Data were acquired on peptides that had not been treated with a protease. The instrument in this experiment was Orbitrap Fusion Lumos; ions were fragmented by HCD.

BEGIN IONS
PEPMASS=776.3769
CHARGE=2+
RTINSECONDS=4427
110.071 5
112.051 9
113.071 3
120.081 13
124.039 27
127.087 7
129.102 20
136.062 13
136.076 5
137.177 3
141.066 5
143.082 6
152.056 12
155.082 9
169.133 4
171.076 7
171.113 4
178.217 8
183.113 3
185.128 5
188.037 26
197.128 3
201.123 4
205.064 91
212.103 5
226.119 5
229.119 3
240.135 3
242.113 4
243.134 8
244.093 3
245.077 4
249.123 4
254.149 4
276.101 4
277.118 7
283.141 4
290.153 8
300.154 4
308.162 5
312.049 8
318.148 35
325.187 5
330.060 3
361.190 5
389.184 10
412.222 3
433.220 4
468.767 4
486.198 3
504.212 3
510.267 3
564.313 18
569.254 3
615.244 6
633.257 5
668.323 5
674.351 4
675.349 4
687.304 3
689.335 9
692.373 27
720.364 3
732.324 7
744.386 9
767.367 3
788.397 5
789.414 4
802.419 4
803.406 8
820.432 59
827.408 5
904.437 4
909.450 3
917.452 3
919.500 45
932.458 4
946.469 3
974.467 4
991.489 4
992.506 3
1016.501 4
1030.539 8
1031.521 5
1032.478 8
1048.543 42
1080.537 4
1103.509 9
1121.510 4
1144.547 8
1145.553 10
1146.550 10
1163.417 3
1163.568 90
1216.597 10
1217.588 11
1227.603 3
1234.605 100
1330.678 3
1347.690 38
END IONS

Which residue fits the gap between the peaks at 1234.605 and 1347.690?
For a gap of 113.085, the match is leucine or isoleucine (L/I), with residue mass 113.084.

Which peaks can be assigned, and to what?
y10 at 1234.605 | b2 at 205.064 | y9 at 1163.568 | y6 at 820.432 | y7 at 919.500 | y8 at 1048.543 | y11 at 1347.690 | b3 at 318.148 | y5 at 692.373 | y4 at 564.313 | immonium F at 120.081 | y10-NH3 at 1217.588 | b4 at 389.184 | y10-H2O at 1216.597 | y9-NH3 at 1146.550 | y9-H2O at 1145.553 | a3 at 290.153 | y8-H2O at 1030.539 | y6-NH3 at 803.406 | y2-H2O at 243.134 | b10 at 1144.547 | b7 at 732.324 | internal FE at 277.118 | b6-H2O at 615.244 | b4-CH4SO at 325.187 | y8-NH3 at 1031.521 | b2-CH4SO at 141.066 | a4 at 361.190 | b6 at 633.257 | b7-CH4SO at 668.323 | internal IA at 185.128 | b3-CH4SO at 254.149 | internal IAD at 300.154 | b10-CH4SO at 1080.537 | y5-NH3 at 675.349 | y11 2+ at 674.351 | internal RFE at 433.220 | internal FE-CO at 249.123 | internal EV-CO at 201.123 | internal DE at 245.077 | y6-H2O at 802.419 | p-H2O 2+ at 767.367 | internal EV at 229.119 | b5-H2O at 486.198 | b6-CH4SO at 569.254 | b5 at 504.212

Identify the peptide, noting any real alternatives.
  GM[Oxidation]IADEVQQRFEL - 99%